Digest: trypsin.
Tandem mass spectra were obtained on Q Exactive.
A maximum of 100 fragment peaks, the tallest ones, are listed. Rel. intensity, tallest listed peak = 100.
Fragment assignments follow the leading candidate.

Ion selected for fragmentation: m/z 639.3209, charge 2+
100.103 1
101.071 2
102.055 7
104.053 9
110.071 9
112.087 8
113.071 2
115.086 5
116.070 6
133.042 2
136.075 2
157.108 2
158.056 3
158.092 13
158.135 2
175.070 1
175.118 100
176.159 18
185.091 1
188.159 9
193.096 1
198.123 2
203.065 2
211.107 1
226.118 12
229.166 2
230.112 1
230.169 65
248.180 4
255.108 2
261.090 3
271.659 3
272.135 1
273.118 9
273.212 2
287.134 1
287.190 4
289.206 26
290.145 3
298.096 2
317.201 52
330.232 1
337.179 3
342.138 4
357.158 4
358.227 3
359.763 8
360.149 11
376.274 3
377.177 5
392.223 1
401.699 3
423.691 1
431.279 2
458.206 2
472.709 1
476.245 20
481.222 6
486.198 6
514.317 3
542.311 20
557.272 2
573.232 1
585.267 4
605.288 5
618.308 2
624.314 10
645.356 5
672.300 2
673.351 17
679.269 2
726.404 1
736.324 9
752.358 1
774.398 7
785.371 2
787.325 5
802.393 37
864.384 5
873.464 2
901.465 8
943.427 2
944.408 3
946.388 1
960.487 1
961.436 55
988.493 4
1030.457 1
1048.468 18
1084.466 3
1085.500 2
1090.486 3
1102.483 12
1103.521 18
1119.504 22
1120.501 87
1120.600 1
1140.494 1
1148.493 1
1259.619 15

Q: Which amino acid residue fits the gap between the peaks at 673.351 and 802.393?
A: Peak-to-peak difference 129.042; matches glutamate (E), residue mass 129.043.

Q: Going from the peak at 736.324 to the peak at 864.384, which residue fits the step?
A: The gap comes to 128.060. The residue that fits is glutamine (Q), residue mass 128.059.

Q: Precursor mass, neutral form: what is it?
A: Neutral mass: 1276.627 Da; formula: (m/z − 1.00728) × 2.

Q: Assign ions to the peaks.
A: 175.118 y1 +R, 290.145 y2 +D, 377.177 y3 +S, 476.245 y4 +V, 605.288 y5 +E, 736.324 y6 +M, 864.384 y7 +Q, 961.436 y8 +P, 481.222 y8++, 317.201 b1 +(tmt)-S, 542.311 b3 +PQ, 673.351 b4 +M, 802.393 b5 +E, 901.465 b6 +V, 988.493 b7 +S, 1103.521 b8 +D, 157.108 y1-H2O, 158.092 y1-NH3, 272.135 y2-H2O, 273.118 y2-NH3, 360.149 y3-NH3, 230.112 y4-NH3++, 423.691 y7-H2O++, 943.427 y8-H2O, 944.408 y8-NH3, 472.709 y8-NH3++, 785.371 b5-NH3, 1085.500 b8-H2O, 289.206 a1, 514.317 a3, 645.356 a4, 774.398 a5, 873.464 a6, 175.070 internal SD-CO, 198.123 internal PQ-CO, 203.065 internal SD, 226.118 internal PQ, 261.090 internal ME, 357.158 internal PQM, 486.198 internal PQME, 585.267 internal PQMEV, 672.300 internal PQMEVS, 101.071 immonium Q, 102.055 immonium E, 104.053 immonium M, 112.087 immonium R-NH3, 230.169 cleaved tag

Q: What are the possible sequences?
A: (tmt)-SPQMEVSDR, probability 0.99

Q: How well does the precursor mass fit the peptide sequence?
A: The deviation from the calculated m/z of 639.3215 is -0.9 ppm.